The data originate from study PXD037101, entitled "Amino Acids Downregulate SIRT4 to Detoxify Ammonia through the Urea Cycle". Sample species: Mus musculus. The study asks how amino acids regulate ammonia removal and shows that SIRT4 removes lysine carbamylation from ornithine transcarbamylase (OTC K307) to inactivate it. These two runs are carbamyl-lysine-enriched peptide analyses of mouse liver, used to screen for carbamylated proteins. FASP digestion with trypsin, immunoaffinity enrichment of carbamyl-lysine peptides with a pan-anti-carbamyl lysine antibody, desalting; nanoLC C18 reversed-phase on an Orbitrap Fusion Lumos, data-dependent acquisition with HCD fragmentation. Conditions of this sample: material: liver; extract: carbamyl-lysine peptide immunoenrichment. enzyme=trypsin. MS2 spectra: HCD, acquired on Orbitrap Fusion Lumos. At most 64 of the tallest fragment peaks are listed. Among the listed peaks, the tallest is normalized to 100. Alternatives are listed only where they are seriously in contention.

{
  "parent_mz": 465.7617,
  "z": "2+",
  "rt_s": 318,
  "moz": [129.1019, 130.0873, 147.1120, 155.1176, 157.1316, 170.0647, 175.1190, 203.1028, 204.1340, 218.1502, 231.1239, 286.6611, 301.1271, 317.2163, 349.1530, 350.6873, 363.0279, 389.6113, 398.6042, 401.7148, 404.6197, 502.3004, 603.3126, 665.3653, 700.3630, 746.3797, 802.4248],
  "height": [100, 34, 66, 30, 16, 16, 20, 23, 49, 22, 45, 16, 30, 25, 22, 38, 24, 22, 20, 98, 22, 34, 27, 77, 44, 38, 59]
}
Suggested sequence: KHYANIGK, 0.99
Modified residues: none
Theoretical neutral mass: 929.5083 Da
Precursor error: +0.6 ppm
Explained intensity: 55%
Cleavages seen: 6 of 7
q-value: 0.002
Measured neutral mass: 929.509 Da
Residues whose order the peaks leave open: A4-N5
Fragment matches: 129.1019 y1-H2O+ | 401.7148 y7++ | 665.3653 y6+ | 147.1120 y1+ | 802.4248 y7+ | 204.1340 y2+ | 130.0873 y1-NH3+ | 502.3004 y5+ | 317.2163 y3+ | 349.1530 YAN internal